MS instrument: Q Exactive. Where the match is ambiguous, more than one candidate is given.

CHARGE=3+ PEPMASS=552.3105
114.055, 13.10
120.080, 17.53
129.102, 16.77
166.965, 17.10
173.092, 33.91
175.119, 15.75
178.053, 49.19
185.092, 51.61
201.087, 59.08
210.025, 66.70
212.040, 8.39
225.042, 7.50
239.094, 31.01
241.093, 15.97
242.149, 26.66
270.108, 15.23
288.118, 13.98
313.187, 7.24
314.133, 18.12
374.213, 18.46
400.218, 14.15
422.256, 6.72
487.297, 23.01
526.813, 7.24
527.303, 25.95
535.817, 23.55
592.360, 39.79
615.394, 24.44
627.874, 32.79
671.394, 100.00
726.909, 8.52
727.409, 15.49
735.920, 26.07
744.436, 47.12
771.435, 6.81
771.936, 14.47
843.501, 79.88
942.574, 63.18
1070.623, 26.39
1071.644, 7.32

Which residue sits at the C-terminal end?
Arginine, written R.

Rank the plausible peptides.
(ac)-AAESALQVVEKLQAR
Conf.: confident, 99%

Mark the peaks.
114.055 b1, 173.092 AE-CO internal, 175.119 y1, 185.092 b2, 201.087 AE internal, 242.149 LQ internal, 270.108 AES-H2O internal, 288.118 AES internal, 313.187 ALQ internal, 314.133 b3, 374.213 y3, 400.218 SALQ internal, 422.256 y7++, 487.297 y4, 526.813 y9-H2O++, 527.303 y9-NH3++, 535.817 y9++, 592.360 y10++, 615.394 y5, 627.874 y11++, 671.394 y12++, 726.909 y13-H2O++, 727.409 y6-NH3, 735.920 y13++, 744.436 y6, 771.435 y14++, 843.501 y7, 942.574 y8, 1070.623 y9, 1071.644 y9 13C

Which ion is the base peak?
At m/z 671.394 the ion is y12++, which denotes the last 12 residues (SALQVVEKLQAR), charge 2+.